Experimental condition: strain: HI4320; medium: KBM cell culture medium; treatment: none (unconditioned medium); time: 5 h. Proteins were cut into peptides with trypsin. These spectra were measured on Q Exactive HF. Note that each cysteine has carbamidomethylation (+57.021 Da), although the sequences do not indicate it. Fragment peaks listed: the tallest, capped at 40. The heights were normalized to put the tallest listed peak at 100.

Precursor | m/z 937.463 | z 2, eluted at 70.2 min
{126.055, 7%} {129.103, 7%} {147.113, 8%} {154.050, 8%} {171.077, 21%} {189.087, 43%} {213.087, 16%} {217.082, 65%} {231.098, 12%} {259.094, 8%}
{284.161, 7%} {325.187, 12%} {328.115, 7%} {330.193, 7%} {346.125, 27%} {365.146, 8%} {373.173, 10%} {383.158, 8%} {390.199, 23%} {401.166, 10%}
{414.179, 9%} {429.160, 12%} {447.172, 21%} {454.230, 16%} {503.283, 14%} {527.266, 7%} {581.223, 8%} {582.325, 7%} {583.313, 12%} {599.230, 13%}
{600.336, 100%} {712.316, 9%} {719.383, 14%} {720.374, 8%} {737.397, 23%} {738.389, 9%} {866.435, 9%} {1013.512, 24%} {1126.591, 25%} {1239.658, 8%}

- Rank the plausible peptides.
  SEETSTIIFEHPLNEK
Match confidence: almost certain
Next best: none in contention

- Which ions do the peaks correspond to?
  147.113: y1
390.199: y3
503.283: y4
600.336: y5
737.397: y6
866.435: y7
1013.512: y8
1126.591: y9
217.082: b2
346.125: b3
447.172: b4
129.103: y1-H2O
373.173: y3-NH3
582.325: y5-H2O
583.313: y5-NH3
719.383: y6-H2O
720.374: y6-NH3
328.115: b3-H2O
429.160: b4-H2O
189.087: a2
213.087: ET-H2O internal
231.098: ET internal
259.094: EE internal
325.187: PLN internal
414.179: FEH internal
454.230: PLNE internal
527.266: IFEH internal

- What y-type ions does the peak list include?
  y1, y3, y4, y5, y6, y7, y8 and y9.

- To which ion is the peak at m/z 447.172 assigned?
  The annotation at m/z 447.172 is b4, which stands for the first 4 residues (SEET), charge 1+.

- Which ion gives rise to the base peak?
  For m/z 600.336, the assignment is y5: the last 5 residues (PLNEK), charge 1+.